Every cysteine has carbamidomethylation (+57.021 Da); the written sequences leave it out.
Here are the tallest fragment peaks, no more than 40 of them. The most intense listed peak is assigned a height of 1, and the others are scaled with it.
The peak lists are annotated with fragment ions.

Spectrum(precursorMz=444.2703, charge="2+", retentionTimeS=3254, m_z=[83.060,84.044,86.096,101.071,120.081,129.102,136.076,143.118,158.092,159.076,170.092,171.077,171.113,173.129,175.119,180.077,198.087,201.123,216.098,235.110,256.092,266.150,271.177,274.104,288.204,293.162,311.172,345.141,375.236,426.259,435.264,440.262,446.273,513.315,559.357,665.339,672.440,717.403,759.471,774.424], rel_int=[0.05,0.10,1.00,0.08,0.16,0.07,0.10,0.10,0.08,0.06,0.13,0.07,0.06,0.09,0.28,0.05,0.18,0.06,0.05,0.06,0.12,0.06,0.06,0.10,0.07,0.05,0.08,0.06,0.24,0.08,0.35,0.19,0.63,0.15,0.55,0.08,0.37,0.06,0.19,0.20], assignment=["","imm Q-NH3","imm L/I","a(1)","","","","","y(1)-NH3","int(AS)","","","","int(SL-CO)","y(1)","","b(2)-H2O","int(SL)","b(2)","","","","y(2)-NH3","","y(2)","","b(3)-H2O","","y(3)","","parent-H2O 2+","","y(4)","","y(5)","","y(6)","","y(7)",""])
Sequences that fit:
* QSLLASLR (confidence 99%)
Modified residues: none; Formula: C38H70N12O12; Mass error: +2.7 ppm; Bond coverage: 7 of 7; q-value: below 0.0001; Measured neutral mass: 886.526 Da

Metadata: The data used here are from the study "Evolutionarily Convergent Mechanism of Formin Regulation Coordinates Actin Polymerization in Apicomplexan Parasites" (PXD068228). Derived from Toxoplasma gondii ME49. The sample: strain: ME49; extract: in-gel tryptic digest. Proteolysis was carried out with trypsin. Measured on Orbitrap Eclipse.